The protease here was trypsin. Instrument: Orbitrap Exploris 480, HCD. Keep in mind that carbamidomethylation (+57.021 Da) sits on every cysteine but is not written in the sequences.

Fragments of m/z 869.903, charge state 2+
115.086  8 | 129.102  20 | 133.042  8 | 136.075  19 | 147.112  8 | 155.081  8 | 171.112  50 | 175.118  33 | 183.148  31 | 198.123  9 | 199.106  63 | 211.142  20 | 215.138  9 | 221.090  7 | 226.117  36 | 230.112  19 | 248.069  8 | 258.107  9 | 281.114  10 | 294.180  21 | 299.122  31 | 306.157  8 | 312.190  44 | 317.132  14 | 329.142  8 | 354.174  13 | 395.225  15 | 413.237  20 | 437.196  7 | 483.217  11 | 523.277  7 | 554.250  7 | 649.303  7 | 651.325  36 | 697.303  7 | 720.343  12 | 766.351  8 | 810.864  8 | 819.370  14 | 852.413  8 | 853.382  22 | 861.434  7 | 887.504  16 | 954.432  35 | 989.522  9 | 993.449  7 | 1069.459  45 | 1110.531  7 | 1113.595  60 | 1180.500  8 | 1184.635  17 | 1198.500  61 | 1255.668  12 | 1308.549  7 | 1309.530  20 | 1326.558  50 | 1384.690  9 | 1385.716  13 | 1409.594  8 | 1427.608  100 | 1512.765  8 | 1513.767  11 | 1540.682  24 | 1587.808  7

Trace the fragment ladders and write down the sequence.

Precursor m/z 869.903 at 2+ works out to 1737.791 Da neutral mass.

Series: y; read from: C-terminus; start: water plus a proton (19.018):
y1 175.118: +156.100 = R
y2 306.157: +131.039 = M
y3 437.196: +131.039 = M
y5 651.325: +214.129 = a mass that would fit L/I + T
y6 766.351: +115.026 = D
y7 853.382: +87.031 = S
y8 954.432: +101.050 = T
y9 1069.459: +115.027 = D
y10 1198.500: +129.041 = E
y11 1326.558: +128.058 = Q
y12 1427.608: +101.050 = T
y13 1540.682: +113.074 = L/I
From the last y ion to the whole peptide (MH+): 198.12 = a mass that would fit P + T

With a proton (1.007) as the starting point, the b ladder from the N-terminus reads:
b2 199.106: +198.099 = a mass that would fit P + T
b3 312.190: +113.084 = L/I
b4 413.237: +101.047 = T

These steps get as far as {198.099}LTQEDTSD{214.129}MMR, leaving the gaps open. I and L are not distinguished.

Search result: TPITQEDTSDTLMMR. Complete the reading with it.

Gap 198.099 -> TP (198.100)
Gap 214.129 -> TL (214.132)
The peptide's calculated mass is 1737.791 Da.

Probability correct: 0.99
Annotated peaks: 175.118 (y1), 306.157 (y2), 437.196 (y3), 651.325 (y5), 766.351 (y6), 853.382 (y7), 954.432 (y8), 1069.459 (y9), 1198.500 (y10), 1326.558 (y11), 1427.608 (y12), 1540.682 (y13), 819.370 (y14(2+)), 199.106 (b2), 312.190 (b3), 413.237 (b4), 1180.500 (y10-H2O), 1308.549 (y11-H2O), 1309.530 (y11-NH3), 1409.594 (y12-H2O), 810.864 (y14-NH3(2+)), 294.180 (b3-H2O), 395.225 (b4-H2O), 171.112 (a2), 183.148 (int(PI-CO)), 211.142 (int(PI)), 215.138 (int(IT)), 230.112 (int(TQ)), 258.107 (int(QE))